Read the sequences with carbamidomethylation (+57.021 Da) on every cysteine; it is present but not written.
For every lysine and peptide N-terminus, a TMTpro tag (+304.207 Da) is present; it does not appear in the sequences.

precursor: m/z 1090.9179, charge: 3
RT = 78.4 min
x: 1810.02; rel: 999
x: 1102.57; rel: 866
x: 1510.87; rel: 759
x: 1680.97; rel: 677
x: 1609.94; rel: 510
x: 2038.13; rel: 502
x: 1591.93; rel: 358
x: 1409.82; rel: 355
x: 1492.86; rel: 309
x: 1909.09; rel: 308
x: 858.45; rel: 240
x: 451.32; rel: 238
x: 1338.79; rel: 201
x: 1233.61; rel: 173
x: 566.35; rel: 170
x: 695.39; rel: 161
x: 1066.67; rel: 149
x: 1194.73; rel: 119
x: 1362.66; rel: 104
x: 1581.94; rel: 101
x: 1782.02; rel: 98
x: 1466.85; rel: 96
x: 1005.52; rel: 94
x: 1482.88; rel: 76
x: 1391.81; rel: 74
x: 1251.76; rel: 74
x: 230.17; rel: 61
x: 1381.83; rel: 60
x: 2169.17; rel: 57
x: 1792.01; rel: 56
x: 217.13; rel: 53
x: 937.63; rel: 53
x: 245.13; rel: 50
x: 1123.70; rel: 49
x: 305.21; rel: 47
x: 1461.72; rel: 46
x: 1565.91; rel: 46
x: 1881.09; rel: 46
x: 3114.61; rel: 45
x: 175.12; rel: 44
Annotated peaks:
- y1 +K, 451.32
- y2 +D, 566.35
- y3 +E, 695.39
- y4 +Y, 858.45
- y5 +F, 1005.52
- y6 +P, 1102.57
- y7 +M, 1233.61
- y8 +E, 1362.66
- y9 +V, 1461.72
- b3 +SKL, 937.63
- b4 +E, 1066.67
- b5 +G, 1123.70
- b6 +A, 1194.73
- b7 +G, 1251.76
- b8 +S, 1338.79
- b9 +A, 1409.82
- b10 +T, 1510.87
- b11 +V, 1609.94
- b12 +A, 1680.97
- b13 +E, 1810.02
- b14 +V, 1909.09
- b15 +E, 2038.13
- b16 +M, 2169.17
- b9-H2O, 1391.81
- b10-H2O, 1492.86
- b11-H2O, 1591.93
- b13-H2O, 1792.01
- a9, 1381.83
- a10, 1482.88
- a11, 1581.94
- a13, 1782.02
- a14, 1881.09
- internal PF-CO, 217.13
- internal PF, 245.13
- intact tag, 305.21
Peptide: SKLEGAGSATVAEVEMPFYEDK
Confidence: very high
Other candidates: -
Elemental formula: C127[13C]21H235N27[15N]6O46S
Calculated mass: 3269.7311 Da
Intensity explained: 97%
Bond coverage: 19 of 21
Protein: Microtubule-associated protein 2 (Map2, P15146)
Taxon: Rattus norvegicus
Measured neutral mass: 3269.732 Da
Residues the ladder does not order: S1-L3

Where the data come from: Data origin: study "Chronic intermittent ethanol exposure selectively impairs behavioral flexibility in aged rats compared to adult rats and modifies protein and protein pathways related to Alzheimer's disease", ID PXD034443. Derived from Rattus norvegicus. Sample conditions: material: hippocampus; time: young adult (8 weeks old at start); tmt mix: ethanol gavage and water gavage rats; fraction: 24. Protease: trypsin. Mass spectrometer: Q Exactive HF.